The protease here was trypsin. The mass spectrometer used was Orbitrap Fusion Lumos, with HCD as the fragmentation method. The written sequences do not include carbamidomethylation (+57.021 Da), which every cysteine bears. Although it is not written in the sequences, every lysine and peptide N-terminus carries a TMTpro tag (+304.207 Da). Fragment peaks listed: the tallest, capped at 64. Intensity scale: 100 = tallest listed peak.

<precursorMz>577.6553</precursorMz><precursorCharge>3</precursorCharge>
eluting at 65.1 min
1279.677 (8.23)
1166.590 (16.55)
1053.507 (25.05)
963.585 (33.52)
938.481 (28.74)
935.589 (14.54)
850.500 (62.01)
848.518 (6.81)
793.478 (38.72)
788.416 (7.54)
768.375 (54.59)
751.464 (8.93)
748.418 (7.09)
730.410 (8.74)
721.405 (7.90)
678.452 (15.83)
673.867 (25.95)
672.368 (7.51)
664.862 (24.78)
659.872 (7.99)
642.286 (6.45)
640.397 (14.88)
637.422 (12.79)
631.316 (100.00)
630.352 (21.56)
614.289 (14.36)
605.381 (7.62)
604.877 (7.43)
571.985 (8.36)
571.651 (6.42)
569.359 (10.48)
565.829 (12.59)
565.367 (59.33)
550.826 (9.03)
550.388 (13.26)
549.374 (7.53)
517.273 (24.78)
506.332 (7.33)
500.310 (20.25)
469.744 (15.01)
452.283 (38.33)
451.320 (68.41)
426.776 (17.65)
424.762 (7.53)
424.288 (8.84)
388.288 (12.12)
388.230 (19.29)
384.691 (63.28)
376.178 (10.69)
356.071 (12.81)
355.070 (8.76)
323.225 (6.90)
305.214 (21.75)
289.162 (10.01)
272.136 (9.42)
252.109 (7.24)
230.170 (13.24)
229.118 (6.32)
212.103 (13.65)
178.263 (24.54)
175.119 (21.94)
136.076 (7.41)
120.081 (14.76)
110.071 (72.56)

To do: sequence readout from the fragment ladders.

The precursor appears at m/z 577.6553 with charge 3+; its neutral mass is 1729.944 Da.

The y-ion series, read from the C-terminus, with a start of 19.018 (water plus a proton):
y1 175.119: +156.101 = R
y2 289.162: +114.043 = N
y3 388.230: +99.068 = V
y4 517.273: +129.043 = E
y5 631.316: +114.043 = N
y6 768.375: +137.059 = H
y8 938.481: +170.106 = a gap that may be A + V, or G + L/I (this step gives no order)
y9 1053.507: +115.026 = D
y10 1166.590: +113.083 = L/I
y11 1279.677: +113.087 = L/I
Between the last y ion and the whole peptide (MH+): 451.27 = F with the terminal +304.21

b-ion series, N-terminus onward, starting at 1.007 (a proton):
b1 452.283: +451.276 = F with the terminal +304.21
b2 565.367: +113.084 = L/I
b3 678.452: +113.085 = L/I
b4 793.478: +115.026 = D
b5 850.500: +57.022 = G
b6 963.585: +113.085 = L/I

Record: peptide FLLDGLHNEVNR, matched; mass 1729.944 Da, calculated. Caveat: nothing in these steps tells L from I.

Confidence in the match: 0.99
Assignments:
Imm-H: 110.071
Imm-F: 120.081
y1: 175.119
internal LD: 229.118
internal HN: 252.109
y2-NH3: 272.136
y2: 289.162
whole tag: 305.214
y6-NH3++: 376.178
y6++: 384.691
y3: 388.230
a1: 424.288
b1: 452.283
y8++: 469.744
y4: 517.273
b7++: 550.826
b2: 565.367
precursor-H2O+++: 571.651
precursor-NH3+++: 571.985
y5-NH3: 614.289
y5: 631.316
b9++: 672.368
b3: 678.452
y6: 768.375
b4: 793.478
b5: 850.500
a6: 935.589
y8: 938.481
b6: 963.585
y9: 1053.507
y10: 1166.590
y11: 1279.677